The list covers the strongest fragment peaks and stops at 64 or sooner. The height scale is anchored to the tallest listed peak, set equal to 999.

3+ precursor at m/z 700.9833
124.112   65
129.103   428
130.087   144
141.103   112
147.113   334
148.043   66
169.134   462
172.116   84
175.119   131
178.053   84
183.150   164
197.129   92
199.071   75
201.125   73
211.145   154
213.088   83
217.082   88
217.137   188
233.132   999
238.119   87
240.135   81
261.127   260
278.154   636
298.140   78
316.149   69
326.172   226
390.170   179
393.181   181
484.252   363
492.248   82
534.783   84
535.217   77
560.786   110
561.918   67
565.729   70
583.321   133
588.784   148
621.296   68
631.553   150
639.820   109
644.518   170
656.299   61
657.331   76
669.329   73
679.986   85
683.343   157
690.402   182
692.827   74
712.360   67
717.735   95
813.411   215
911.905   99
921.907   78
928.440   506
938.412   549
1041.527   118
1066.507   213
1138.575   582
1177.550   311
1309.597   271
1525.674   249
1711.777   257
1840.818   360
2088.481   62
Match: M[Oxidation]IESVTDN[Deamidated]QKSTEEVDMK, probability 0.75; else M[Oxidation]IESVTDNQ[Deamidated]KSTEEVDMK, probability 0.25
These differ only in where the modification sits.
Protein's organism: Homo sapiens
Measured neutral mass: 2099.928 Da
Annotation under the best match:
129.10: y1-H2O
130.09: y1-NH3
147.11: y1
197.13: b2-CH4SO
199.07: int ES-H2O
201.13: int VT
217.08: int ES
233.13: a2
238.12: y4-NH3^2
261.13: b2
278.15: y2
298.14: int ESV-H2O
316.15: int ESV
326.17: b3-CH4SO
390.17: b3
393.18: y3
492.25: y4
588.78: y10-H2O^2
621.30: y5
911.91: y16-H2O^2
938.41: y8
1066.51: y9
1177.55: y10-NH3
1309.60: y11
1525.67: y13
1711.78: y15
1840.82: y16

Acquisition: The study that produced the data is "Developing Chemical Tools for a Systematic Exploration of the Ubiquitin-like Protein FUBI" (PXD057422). The sample was taken from Homo sapiens. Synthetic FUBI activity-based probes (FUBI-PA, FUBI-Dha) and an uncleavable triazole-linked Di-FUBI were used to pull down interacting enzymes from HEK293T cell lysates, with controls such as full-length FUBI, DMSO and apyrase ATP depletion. Sample details: strain: HEK293T; material: cell lysate pulldown; extract: neutravidin affinity pulldown. The protein sample was treated with trypsin for digestion. Instrument of acquisition: Orbitrap Exploris 480. Charge deconvolution was applied to those fragments whose charge was readable.